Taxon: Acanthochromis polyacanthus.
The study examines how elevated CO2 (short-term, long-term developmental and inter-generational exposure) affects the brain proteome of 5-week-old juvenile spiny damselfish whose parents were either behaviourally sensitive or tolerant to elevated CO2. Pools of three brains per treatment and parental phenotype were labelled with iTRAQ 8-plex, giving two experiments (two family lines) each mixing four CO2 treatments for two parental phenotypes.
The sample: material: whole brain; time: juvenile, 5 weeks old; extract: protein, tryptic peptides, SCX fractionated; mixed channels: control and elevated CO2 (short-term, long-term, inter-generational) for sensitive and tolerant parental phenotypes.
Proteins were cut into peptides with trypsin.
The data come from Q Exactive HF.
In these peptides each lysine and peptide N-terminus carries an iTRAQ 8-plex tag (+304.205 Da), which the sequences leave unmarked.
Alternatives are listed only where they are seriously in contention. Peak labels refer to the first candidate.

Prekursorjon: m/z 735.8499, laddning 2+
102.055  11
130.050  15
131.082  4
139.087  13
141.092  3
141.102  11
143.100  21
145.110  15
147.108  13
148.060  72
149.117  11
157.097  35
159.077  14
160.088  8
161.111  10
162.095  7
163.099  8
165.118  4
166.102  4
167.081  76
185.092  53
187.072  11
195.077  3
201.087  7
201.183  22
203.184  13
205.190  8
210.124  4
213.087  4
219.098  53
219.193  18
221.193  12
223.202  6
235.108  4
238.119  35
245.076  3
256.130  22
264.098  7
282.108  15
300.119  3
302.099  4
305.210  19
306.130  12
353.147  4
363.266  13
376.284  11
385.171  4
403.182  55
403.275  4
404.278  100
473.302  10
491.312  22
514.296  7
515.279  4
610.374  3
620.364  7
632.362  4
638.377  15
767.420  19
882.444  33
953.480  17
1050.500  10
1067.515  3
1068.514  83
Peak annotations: 102.055: immonium E, 130.050: y1-H2O, 131.082: SA-CO internal, 148.060: y1, 157.097: PS-CO internal, 159.077: SA internal, 167.081: PS-H2O internal, 185.092: PS internal, 187.072: DA internal, 201.087: y2-H2O, 213.087: DP internal, 219.098: y2, 235.108: SF internal, 238.119: PSA-H2O internal, 245.076: ED internal, 256.130: PSA internal, 282.108: DPS-H2O internal, 300.119: DPS internal, 302.099: DAD internal, 305.210: whole tag, 306.130: y3, 376.284: a1, 385.171: y4-H2O, 403.182: y4, 404.278: b1, 473.302: b2-H2O, 491.312: b2, 620.364: b3-H2O, 638.377: b3, 767.420: b4, 882.444: b5, 953.480: b6, 1050.500: b7-H2O, 1068.514: b7
Proposed peptides:
1) VSFEDADPSAE - firm, 99%
PTMs: only the fixed ones | Formula: C56[13C]7H95N14[15N]O25 | Calculated mass: 1469.6829 Da | Mass error: +1.6 ppm | Share of listed intensity explained: 77% | Bond coverage: 10 of 10 | Protein match: Syntaxin-binding protein 1 (A0A3Q1FD72) | Protein positions: 593-603 | Species: Acanthochromis polyacanthus | Observed mass: 1469.685 Da | Order not shown by the fragments: none